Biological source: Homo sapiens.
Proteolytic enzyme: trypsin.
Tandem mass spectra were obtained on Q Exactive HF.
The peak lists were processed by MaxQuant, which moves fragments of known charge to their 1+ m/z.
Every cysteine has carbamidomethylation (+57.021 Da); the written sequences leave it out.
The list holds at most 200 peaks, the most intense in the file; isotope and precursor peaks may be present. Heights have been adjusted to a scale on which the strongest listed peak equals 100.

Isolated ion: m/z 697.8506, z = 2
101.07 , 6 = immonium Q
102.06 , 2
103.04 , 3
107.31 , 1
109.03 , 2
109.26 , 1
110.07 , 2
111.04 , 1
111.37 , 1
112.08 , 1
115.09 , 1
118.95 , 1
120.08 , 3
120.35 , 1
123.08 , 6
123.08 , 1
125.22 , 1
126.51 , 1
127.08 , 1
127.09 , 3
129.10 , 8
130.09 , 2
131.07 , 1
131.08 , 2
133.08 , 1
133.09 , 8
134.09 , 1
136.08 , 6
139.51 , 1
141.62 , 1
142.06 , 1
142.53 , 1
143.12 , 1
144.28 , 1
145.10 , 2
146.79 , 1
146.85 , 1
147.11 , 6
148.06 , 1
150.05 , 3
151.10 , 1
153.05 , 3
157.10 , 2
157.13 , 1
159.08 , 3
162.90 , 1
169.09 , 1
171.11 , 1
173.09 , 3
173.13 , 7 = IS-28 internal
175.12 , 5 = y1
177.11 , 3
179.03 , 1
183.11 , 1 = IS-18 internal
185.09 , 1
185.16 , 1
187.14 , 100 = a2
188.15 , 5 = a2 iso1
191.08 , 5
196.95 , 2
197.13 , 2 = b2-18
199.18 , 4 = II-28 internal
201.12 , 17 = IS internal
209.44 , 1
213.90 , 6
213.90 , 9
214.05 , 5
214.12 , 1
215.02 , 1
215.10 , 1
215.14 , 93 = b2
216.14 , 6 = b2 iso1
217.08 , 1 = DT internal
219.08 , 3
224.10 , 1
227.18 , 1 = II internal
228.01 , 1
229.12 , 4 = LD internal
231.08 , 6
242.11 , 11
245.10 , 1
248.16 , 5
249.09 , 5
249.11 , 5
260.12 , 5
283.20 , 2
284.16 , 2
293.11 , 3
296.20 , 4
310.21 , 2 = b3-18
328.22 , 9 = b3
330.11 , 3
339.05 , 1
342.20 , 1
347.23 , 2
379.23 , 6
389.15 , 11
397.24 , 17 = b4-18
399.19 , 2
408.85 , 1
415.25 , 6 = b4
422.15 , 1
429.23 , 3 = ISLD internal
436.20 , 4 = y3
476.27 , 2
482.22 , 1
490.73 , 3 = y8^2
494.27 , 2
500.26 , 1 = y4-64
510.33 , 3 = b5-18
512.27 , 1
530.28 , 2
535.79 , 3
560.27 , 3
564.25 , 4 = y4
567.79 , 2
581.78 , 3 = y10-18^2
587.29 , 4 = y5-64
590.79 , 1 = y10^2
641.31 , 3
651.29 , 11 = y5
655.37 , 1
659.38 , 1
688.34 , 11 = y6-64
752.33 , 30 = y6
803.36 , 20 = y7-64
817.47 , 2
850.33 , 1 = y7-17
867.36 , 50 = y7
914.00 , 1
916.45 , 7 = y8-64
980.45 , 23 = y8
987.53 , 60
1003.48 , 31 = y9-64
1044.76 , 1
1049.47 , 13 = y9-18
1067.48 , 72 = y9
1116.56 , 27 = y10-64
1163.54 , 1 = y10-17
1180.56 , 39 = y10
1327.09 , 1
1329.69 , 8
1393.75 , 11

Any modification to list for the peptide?
Yes, report oxidation on M10.

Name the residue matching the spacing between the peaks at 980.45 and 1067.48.
Here the gap is 87.03, a match for serine (S) with its residue mass of 87.03.

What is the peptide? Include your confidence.
TIISLDTSQM(+15.99)NR
Confidence: high